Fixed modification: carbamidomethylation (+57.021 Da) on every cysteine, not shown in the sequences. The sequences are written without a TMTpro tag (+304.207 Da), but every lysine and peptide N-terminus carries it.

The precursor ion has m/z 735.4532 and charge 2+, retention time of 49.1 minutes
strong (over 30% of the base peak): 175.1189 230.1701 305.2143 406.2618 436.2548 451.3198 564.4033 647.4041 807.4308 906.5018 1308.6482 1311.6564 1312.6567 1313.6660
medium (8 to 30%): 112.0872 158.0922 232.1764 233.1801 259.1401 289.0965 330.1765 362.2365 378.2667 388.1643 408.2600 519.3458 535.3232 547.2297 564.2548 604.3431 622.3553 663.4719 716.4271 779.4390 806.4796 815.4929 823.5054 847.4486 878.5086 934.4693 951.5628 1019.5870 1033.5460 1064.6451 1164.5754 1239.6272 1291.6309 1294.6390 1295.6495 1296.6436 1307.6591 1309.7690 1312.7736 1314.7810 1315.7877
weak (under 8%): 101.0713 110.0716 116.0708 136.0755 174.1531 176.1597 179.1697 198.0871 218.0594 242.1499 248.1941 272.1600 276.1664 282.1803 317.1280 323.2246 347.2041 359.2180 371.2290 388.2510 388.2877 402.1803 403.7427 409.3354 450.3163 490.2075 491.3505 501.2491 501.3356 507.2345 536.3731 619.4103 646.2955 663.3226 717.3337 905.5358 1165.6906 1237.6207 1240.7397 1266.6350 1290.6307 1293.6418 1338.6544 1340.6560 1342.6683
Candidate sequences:
* TLQCVLK 99%
Chemical formula: C53[13C]14H118N12[15N]4O17S
Precursor error: -1.0 ppm
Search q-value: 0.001
Protein match: D-aminoacyl-tRNA deacylase 1 (DTD1, Q8TEA8)
Location: 81-87
Cleavage: one end was not made by the enzyme
Order not shown by the fragments: none
Annotated peaks:
451.32 → y1
564.40 → y2
663.47 → y3
823.51 → y4
951.56 → y5
1064.65 → y6
406.26 → b1
519.35 → b2
647.40 → b3
807.43 → b4
906.50 → b5
1019.59 → b6
806.48 → y4-NH3
403.74 → y4-NH3++
501.34 → b2-H2O
378.27 → a1
491.35 → a2
619.41 → a3
779.44 → a4
878.51 → a5
388.16 → int QCV
402.18 → int LQC
501.25 → int LQCV
101.07 → immonium Q
305.21 → whole tag

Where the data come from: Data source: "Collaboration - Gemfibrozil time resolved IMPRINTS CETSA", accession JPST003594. Sample species: Homo sapiens. Experimental condition: strain: PC3; fraction: 17. Digestion enzyme: trypsin. For these measurements the instrument was Q Exactive and fragmentation was done by HCD.